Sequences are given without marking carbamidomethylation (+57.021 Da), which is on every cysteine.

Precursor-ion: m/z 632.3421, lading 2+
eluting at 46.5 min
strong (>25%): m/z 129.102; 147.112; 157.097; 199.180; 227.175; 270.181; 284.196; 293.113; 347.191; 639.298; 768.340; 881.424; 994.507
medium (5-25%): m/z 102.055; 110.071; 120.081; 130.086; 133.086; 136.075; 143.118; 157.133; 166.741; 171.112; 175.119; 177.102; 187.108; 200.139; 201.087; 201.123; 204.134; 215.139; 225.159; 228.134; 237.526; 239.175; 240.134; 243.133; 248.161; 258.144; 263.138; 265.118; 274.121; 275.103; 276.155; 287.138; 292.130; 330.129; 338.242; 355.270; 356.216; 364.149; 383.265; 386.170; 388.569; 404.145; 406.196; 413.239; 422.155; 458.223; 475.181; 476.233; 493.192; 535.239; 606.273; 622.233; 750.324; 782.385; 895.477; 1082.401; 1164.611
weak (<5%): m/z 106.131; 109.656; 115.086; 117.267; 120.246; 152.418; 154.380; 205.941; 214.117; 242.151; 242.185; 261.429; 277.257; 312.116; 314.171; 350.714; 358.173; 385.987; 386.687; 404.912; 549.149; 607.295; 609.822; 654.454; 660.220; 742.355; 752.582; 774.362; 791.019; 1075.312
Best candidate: VGLLLEYEAQ(+0.98)K
Estimated confidence: 0.99
Alternative assignments: none close
Mods: deamidation on Q10; Calculated mass: 1262.6758 Da; Precursor error: -4.9 ppm; Cleavages seen: 10 of 10; Source protein: SPRY domain-containing protein 4 (SPRYD4, Q8WW59); Residues: 151-161; Taxon: Homo sapiens; Residues whose order the peaks leave open: none
Peak labels: imm E at 102.06 | a2 at 129.10 | y1-NH3 at 130.09 | imm Y at 136.08 | internal GL-CO at 143.12 | y1 at 147.11 | b2 at 157.10 | internal GL at 171.11 | internal LL-CO at 199.18 | internal EA at 201.09 | internal LE-CO at 215.14 | internal LL at 227.18 | a3 at 242.19 | internal LE at 243.13 | y2-H2O at 258.14 | internal EY-CO at 265.12 | b3 at 270.18 | internal EY-H2O at 275.10 | y2 at 276.16 | internal GLL at 284.20 | internal EY at 293.11 | internal EAQ(+0.98) at 330.13 | y3 at 347.19 | a4 at 355.27 | internal LLE at 356.22 | internal YEA at 364.15 | b4 at 383.27 | internal EYE-H2O at 404.15 | internal LEY at 406.20 | internal EYE at 422.16 | y4-H2O at 458.22 | y4 at 476.23 | internal EYEA at 493.19 | internal LEYE at 535.24 | y5 at 639.30 | y6-H2O at 750.32 | y6 at 768.34 | y7 at 881.42 | y8 at 994.51 | y10 at 1164.61

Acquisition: The analysed material came from Homo sapiens. Sample conditions: clinical group: histologically normal; time: adult; material: liver; extract: basic reversed-phase peptide fractionation; method: basic reversed-phase fractionation, LTQ Orbitrap Velos; fraction: 11. The digestion used trypsin. The peptide ions were fragmented by HCD.